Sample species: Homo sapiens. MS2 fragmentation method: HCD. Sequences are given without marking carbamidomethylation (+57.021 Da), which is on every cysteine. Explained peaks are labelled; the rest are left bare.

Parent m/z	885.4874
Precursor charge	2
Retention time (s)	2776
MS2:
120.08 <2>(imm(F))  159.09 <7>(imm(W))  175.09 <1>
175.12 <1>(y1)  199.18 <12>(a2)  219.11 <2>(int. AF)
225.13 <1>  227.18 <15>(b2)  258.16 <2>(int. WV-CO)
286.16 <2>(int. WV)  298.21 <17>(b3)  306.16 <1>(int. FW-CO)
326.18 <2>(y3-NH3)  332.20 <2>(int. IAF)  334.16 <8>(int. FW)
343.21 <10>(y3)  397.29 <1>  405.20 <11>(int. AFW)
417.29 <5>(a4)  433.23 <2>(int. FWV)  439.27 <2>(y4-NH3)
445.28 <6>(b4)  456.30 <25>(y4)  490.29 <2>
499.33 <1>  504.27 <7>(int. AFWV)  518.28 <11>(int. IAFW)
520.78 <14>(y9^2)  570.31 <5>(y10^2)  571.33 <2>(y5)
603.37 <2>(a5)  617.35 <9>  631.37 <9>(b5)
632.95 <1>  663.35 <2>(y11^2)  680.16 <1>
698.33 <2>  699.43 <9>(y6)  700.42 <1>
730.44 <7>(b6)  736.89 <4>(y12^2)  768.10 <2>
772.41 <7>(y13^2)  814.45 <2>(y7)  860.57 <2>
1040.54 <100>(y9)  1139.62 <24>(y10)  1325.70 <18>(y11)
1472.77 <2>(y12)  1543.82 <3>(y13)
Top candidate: IIAFWVPEDKDIPAR - very strong
Modified residues: none
Elemental formula: C84H128N20O22
Calculated monoisotopic mass: 1768.9512 Da
Intensity explained: 94%
Bonds covered: 11 of 14
Protein match: Eukaryotic translation initiation factor 3 subunit B (EIF3B, P55884)
Location: 478-492
Species: Homo sapiens
Observed mass: 1768.960 Da